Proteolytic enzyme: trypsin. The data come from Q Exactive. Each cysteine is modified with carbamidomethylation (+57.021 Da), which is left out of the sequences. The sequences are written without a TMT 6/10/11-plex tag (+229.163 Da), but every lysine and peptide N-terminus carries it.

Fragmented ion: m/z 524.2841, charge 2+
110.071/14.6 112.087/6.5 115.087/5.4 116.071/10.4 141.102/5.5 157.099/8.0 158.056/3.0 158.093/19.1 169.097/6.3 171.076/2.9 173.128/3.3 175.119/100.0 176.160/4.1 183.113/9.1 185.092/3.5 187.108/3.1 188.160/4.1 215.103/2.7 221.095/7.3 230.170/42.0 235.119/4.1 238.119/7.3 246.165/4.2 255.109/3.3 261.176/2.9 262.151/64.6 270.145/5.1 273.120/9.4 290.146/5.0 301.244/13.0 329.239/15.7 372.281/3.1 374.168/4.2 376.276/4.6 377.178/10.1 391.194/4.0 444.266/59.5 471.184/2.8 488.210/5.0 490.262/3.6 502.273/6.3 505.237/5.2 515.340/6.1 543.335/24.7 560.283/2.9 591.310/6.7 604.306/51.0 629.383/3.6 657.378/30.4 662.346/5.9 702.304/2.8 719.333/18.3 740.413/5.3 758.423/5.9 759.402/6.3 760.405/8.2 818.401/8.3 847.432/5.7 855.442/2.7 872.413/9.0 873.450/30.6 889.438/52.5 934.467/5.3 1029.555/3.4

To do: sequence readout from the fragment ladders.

The precursor at m/z 524.2841 with charge 2+ has a neutral mass of 1046.554 Da.

y series from the C-terminal end, starting value H2O + H+ (19.018):
y1 175.119: +156.101 = R
y2 290.146: +115.027 = D
y3 391.194: +101.048 = T
y4 505.237: +114.043 = N
y5 604.306: +99.069 = V
y6 719.333: +115.027 = D
Intact peptide (MH+) less the final y ion: 328.23 = V with the terminal +229.16

From a start of one proton (1.007), the b ions read from the N-terminal end:
b1 329.239: +328.232 = V with the terminal +229.16
b2 444.266: +115.027 = D
b3 543.335: +99.069 = V
b4 657.378: +114.043 = N
b5 758.423: +101.045 = T
b6 873.450: +115.027 = D
Whole peptide (MH+, less water) minus the last b ion: 156.10 = R

We match the spectrum to VDVNTDR, calculated mass 1046.556 Da.

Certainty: 0.99
Matched peaks: 175.119 y1, 290.146 y2, 391.194 y3, 505.237 y4, 604.306 y5, 719.333 y6, 329.239 b1, 444.266 b2, 543.335 b3, 657.378 b4, 758.423 b5, 873.450 b6, 158.093 y1-NH3, 273.120 y2-NH3, 374.168 y3-NH3, 488.210 y4-NH3, 702.304 y6-NH3, 740.413 b5-H2O, 855.442 b6-H2O, 301.244 a1, 515.340 a3, 629.383 a4, 187.108 internal-DV-CO, 215.103 internal-DV, 112.087 Imm-R-NH3, 230.170 cleaved tag